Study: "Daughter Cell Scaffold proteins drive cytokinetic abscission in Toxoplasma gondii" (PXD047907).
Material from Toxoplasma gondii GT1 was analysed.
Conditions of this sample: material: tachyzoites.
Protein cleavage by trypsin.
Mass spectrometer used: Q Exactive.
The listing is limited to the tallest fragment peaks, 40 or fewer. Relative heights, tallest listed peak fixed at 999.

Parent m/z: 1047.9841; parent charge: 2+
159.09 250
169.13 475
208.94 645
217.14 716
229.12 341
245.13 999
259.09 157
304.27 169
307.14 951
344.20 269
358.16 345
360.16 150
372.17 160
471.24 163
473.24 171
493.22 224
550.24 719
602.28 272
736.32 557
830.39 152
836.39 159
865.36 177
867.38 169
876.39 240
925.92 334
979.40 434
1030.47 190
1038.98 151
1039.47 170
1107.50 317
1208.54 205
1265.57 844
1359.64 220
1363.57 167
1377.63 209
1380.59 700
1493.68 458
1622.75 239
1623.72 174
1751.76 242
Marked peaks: 307.14: y2 +C(+57.02)K, 493.22: y3 +W, 550.24: y4 +G, 736.32: y5 +W, 865.36: y6 +E, 979.40: y7 +N, 1107.50: y8 +K, 1208.54: y9 +T, 1265.57: y10 +G, 1380.59: y11 +D, 1493.68: y12 +L, 1622.75: y13 +E, 1751.76: y14 +E, 876.39: y14++, 925.92: y15++ +V, 245.13: b2 +LM, 344.20: b3 +V, 473.24: b4 +E, 602.28: b5 +E, 830.39: b7 +LD, 1359.64: b12, 1363.57: y11-NH3, 867.38: y14-H2O++, 217.14: a2, 1038.98: prec-H2O++, 1039.47: prec-NH3++, 229.12: internal VE, 259.09: internal EE, 358.16: internal VEE, 360.16: internal MVE, 372.17: internal EEL, 159.09: imm. W
Peptide call: LMVEELDGTKNEWGWC(+57.02)K - very high, 99%
Calculated mass: 2093.9550 Da
Error: -0.7 ppm
Matched intensity: 84%
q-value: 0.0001
Taxon: Toxoplasma gondii
Observed mass: 2093.954 Da